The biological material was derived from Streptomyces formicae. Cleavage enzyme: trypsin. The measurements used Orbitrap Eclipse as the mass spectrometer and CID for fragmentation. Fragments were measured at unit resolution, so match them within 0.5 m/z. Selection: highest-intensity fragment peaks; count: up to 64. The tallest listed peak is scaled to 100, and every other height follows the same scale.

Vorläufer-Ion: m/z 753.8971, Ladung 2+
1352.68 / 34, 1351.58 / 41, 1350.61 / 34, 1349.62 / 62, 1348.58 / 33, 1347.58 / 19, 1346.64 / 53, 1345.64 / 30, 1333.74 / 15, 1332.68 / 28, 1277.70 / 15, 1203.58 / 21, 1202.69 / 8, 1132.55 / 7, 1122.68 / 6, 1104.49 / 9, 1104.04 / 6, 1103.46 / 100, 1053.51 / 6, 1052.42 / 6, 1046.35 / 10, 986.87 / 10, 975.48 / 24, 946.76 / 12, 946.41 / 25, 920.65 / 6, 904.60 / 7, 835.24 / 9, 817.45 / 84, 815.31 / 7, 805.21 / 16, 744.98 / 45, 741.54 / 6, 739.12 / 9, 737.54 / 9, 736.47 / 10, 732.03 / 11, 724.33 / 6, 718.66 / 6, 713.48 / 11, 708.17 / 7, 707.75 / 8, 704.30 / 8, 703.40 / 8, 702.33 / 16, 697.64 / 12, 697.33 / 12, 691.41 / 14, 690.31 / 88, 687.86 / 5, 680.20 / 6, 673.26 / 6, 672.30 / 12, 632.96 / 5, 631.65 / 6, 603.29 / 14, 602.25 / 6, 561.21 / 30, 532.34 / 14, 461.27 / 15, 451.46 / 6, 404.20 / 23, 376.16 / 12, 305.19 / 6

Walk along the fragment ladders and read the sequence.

From precursor m/z 753.8971 and charge 2+, the neutral mass comes to 1505.780 Da.

y series, C-terminal residue first, counted from water plus a proton (19.018):
y? 561.21: +542.19 = a stretch of undetermined residues
y? 690.31: +129.10 = E
y? 805.21: +114.90 = D
y? 975.48: +170.27 = possibly A + V, or G + L/I (order not shown)
y? 1046.35: +70.87 = A
y? 1103.46: +57.11 = G
Beyond the last y ion, up to the whole peptide (MH+): 403.33 = V with the terminal +304.21

Reading the b ions from the N-terminus, with a proton (1.007) as the start:
b1 404.20: +403.19 = V with the terminal +304.21
b2 461.27: +57.07 = G
b3 532.34: +71.07 = A
b4 603.29: +70.95 = A
b5 702.33: +99.04 = V
b6 817.45: +115.12 = D
b7 946.41: +128.96 = E
b8 1132.55: +186.14 = W
b9 1203.58: +71.03 = A
b10 1332.68: +129.10 = E
What is left from the last b ion to MH+ less water: 156.10 = R

Record: peptide (tmtpro)-VGAAVDEWAER, matched; mass 1505.780 Da, calculated.

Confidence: very strong
Peak annotations:
| m/z | ion |
|---|---|
| 561.21 | y4 |
| 690.31 | y5 +E |
| 805.21 | y6 +D |
| 975.48 | y8 +AV |
| 1046.35 | y9 +A |
| 1103.46 | y10 +G |
| 404.20 | b1 +(tmtpro)-V |
| 461.27 | b2 +G |
| 532.34 | b3 +A |
| 603.29 | b4 +A |
| 702.33 | b5 +V |
| 817.45 | b6 +D |
| 946.41 | b7 +E |
| 1132.55 | b8 +W |
| 1203.58 | b9 +A |
| 1332.68 | b10 +E |
| 672.30 | y5-H2O |
| 376.16 | a1 |
| 744.98 | parent-H2O^2 |
| 691.41 | y5 M+1 |
| 703.40 | b5 M+1 |
| 1333.74 | b10 M+1 |